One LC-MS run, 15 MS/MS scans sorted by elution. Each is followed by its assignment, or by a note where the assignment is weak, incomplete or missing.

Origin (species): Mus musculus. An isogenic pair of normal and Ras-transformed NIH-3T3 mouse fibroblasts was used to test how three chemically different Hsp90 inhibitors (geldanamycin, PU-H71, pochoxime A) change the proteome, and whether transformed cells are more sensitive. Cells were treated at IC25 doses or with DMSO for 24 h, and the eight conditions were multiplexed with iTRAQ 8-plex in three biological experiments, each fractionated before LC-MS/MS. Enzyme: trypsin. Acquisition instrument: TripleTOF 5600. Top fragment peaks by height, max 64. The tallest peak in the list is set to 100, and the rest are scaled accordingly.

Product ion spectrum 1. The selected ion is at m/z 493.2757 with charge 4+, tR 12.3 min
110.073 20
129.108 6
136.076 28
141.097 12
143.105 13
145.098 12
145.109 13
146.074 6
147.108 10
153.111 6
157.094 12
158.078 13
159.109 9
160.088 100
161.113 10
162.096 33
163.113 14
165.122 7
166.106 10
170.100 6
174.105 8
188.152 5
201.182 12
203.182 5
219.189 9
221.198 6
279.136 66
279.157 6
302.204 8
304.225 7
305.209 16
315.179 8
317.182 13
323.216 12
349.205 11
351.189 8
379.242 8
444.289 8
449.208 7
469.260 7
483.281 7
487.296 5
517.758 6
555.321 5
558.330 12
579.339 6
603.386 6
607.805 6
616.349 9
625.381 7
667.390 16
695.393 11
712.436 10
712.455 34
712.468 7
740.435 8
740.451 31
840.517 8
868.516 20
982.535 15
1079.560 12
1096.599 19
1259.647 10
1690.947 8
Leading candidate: unassigned

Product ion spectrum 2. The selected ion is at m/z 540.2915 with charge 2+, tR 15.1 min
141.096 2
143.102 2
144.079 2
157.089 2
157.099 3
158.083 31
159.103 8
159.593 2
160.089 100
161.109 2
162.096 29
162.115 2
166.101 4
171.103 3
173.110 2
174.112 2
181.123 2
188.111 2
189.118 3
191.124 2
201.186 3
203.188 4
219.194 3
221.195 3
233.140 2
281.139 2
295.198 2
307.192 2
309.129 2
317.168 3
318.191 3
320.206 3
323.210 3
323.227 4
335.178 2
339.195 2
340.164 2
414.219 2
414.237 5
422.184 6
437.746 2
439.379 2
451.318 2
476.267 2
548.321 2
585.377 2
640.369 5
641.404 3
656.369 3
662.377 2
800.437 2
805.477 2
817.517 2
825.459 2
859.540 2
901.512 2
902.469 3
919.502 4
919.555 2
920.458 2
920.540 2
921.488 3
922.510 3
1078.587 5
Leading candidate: none found

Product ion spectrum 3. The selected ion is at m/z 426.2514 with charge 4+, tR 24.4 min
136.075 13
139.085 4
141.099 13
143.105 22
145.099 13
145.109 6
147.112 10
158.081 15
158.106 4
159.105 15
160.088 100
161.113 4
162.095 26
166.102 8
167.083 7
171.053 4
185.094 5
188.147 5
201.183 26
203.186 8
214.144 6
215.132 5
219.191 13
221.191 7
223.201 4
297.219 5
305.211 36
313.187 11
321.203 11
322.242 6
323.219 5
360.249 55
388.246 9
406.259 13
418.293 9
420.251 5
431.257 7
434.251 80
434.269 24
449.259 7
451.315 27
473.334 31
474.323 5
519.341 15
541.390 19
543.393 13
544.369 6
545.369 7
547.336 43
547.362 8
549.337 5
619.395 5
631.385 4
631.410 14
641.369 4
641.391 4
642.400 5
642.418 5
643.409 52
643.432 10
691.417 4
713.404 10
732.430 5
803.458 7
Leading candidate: no reliable match

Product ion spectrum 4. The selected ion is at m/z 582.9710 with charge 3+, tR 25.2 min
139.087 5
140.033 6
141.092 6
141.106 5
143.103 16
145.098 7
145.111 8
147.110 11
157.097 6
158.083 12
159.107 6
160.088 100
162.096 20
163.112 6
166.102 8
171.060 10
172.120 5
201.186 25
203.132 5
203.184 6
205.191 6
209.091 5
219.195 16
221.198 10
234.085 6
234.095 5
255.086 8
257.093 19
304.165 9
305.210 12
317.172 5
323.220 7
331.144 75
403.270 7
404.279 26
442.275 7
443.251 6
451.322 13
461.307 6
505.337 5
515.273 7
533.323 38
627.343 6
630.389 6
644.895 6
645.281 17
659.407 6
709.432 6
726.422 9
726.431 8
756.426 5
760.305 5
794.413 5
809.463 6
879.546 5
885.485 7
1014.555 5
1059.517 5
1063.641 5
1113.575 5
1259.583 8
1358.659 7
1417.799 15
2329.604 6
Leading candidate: not identified

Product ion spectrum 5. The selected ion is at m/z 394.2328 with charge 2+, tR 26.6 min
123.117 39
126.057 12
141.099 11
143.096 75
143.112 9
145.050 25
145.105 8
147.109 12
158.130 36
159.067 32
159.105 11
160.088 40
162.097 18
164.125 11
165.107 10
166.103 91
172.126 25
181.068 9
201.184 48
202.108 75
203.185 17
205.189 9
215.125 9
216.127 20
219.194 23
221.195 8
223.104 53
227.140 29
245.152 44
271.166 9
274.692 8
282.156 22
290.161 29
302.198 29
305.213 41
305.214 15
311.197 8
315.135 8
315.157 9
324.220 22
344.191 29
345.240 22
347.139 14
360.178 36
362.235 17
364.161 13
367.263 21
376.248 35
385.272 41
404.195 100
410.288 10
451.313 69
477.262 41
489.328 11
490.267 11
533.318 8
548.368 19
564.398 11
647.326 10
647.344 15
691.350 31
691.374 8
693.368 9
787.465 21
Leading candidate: no reliable match

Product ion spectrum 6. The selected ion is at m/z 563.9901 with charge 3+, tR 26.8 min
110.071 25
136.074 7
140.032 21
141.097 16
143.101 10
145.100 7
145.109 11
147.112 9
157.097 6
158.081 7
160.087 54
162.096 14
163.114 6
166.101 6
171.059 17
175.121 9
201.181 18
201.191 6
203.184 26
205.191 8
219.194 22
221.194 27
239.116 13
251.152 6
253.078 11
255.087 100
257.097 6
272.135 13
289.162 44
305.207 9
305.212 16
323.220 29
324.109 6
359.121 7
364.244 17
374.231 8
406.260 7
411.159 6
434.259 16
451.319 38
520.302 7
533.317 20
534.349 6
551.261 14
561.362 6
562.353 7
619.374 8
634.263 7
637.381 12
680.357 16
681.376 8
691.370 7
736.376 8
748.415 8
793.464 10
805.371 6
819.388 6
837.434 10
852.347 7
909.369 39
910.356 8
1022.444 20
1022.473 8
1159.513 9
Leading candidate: unknown

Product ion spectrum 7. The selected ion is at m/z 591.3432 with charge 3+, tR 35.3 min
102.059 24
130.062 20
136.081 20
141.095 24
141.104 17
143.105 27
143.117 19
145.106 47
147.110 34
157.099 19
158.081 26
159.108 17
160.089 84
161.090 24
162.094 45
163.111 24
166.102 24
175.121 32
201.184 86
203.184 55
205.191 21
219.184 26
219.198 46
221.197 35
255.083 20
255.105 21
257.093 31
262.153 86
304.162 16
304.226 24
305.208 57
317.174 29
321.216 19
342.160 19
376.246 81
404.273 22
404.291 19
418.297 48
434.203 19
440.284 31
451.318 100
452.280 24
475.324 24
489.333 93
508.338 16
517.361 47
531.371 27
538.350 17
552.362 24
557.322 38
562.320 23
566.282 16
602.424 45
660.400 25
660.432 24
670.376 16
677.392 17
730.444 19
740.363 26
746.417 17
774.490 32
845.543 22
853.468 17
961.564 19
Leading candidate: no peptide assigned

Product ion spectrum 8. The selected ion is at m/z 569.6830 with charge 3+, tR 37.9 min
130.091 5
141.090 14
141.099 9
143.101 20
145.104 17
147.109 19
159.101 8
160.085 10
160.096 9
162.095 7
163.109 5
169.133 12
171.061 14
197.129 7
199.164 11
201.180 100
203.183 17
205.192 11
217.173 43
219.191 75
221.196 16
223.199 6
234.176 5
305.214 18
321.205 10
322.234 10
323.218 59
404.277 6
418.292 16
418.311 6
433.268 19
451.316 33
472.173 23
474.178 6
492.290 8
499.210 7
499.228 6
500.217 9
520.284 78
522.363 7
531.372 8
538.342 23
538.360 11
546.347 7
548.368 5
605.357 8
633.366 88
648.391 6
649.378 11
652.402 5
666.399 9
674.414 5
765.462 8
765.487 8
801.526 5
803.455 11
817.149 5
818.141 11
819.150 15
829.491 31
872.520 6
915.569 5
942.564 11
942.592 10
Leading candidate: unassigned

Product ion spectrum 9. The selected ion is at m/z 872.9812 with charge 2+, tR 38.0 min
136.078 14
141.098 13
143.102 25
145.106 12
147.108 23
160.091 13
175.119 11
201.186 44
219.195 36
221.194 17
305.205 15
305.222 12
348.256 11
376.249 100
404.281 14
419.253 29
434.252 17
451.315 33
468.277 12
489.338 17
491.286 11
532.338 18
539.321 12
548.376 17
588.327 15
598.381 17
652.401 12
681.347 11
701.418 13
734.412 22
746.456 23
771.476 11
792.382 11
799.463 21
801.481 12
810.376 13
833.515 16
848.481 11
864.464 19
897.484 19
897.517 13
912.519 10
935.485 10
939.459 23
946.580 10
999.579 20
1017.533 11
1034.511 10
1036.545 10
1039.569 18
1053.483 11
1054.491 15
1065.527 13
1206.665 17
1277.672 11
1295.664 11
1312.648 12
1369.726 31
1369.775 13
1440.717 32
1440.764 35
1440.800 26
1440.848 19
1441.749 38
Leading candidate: (+304.21)-APDLFPSDFK(+304.21) (prob. 65%); else other (prob. 35%)
Peak labels: 376.249 b1, 451.315 y1, 1369.726 y9, 864.464 prec-NH3^2, 897.484 y5, 598.381 y2, 588.327 b3, 701.418 b4, 348.256 a1, 848.481 b5

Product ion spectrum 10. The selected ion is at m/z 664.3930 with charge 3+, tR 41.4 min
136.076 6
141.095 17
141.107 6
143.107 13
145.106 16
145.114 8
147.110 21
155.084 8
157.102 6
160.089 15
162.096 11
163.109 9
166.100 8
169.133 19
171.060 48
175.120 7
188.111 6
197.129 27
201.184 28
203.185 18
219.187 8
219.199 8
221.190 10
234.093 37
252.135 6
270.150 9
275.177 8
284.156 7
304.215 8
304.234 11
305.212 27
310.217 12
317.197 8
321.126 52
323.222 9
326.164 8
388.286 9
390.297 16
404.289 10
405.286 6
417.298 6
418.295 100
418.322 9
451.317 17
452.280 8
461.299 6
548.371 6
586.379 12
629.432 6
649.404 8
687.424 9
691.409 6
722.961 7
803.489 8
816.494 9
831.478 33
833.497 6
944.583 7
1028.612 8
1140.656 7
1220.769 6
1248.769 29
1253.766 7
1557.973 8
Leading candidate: no confident match

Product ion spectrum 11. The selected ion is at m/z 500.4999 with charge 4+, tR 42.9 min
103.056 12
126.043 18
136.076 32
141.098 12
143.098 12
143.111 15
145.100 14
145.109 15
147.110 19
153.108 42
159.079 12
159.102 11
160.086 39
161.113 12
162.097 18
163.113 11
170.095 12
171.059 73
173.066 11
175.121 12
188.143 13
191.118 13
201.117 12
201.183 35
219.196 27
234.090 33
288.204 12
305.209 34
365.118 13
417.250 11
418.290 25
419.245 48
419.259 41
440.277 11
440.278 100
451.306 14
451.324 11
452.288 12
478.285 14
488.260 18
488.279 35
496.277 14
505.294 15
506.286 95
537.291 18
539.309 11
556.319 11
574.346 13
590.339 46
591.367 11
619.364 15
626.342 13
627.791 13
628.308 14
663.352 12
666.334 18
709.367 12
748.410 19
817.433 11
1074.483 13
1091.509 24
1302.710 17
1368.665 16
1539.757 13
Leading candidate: not identified

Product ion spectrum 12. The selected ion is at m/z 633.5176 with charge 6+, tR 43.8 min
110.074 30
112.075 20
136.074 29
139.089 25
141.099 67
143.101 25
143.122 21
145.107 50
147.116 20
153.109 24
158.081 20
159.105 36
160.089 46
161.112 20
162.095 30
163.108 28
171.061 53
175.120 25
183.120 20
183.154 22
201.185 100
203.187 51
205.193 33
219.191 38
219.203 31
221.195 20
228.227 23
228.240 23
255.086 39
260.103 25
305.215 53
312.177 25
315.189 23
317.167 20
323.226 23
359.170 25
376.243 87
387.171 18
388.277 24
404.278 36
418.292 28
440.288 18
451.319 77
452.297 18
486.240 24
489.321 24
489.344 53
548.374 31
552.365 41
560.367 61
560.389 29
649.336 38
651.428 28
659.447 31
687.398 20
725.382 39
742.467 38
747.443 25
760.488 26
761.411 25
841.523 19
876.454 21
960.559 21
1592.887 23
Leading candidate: not identified

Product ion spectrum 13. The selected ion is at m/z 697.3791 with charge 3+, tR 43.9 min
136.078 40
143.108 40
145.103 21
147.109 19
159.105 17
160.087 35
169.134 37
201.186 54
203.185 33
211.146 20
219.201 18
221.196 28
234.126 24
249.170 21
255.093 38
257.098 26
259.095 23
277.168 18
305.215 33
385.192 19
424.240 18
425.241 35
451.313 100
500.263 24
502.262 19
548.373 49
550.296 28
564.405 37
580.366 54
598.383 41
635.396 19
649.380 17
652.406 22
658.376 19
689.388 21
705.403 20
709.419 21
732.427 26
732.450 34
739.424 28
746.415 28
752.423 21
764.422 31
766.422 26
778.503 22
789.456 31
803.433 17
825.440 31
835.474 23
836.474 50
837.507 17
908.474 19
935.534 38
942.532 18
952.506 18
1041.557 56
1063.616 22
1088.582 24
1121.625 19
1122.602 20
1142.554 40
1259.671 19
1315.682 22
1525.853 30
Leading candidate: none found

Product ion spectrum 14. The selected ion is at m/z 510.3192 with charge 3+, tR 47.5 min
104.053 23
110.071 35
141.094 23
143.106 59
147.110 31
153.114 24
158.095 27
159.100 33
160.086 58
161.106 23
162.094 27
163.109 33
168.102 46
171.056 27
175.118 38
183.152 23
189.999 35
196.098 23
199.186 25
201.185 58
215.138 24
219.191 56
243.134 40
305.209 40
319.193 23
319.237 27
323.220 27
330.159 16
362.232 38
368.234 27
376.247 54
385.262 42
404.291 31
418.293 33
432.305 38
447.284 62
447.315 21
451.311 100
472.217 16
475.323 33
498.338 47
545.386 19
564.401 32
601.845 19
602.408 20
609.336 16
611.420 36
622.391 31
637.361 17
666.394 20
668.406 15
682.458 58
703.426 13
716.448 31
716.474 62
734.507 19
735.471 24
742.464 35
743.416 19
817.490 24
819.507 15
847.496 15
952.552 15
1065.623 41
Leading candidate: (+304.21)-IGFLETLK(+304.21) (prob. 70%); else other (prob. 30%)
Peak labels: 451.311 y1, 475.323 b2, 418.293 b1, 564.401 y2, 622.391 b3, 735.471 b4, 447.315 a2

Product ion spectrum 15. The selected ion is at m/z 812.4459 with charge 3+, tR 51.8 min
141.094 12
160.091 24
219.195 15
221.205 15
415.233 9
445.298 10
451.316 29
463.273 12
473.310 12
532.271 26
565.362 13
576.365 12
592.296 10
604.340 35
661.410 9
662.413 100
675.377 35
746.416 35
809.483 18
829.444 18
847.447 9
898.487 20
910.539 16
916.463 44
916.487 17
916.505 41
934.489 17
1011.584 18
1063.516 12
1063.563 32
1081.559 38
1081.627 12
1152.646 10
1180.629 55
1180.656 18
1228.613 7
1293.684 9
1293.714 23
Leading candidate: no reliable match